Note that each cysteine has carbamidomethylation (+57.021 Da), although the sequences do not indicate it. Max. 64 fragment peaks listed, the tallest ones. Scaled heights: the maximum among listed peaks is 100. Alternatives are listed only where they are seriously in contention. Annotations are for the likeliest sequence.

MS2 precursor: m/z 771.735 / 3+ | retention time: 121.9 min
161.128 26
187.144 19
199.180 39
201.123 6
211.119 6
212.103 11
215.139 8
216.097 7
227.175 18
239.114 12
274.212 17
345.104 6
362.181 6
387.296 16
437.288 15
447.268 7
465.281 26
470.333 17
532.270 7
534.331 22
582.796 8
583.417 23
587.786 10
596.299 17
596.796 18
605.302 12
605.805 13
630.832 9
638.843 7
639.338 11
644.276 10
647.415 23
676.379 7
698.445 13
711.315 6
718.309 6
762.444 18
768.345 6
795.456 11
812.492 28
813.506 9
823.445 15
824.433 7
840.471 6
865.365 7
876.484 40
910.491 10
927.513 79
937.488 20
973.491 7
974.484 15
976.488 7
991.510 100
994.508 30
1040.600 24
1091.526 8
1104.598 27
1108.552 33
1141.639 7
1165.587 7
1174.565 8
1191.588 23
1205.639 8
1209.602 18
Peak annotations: no ion series assigned
Possible identities: not identified
Measured neutral mass: 2312.183 Da

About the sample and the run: The sample was prepared from Mus musculus. The digesting enzyme was trypsin. Spectra were acquired on Q Exactive Plus.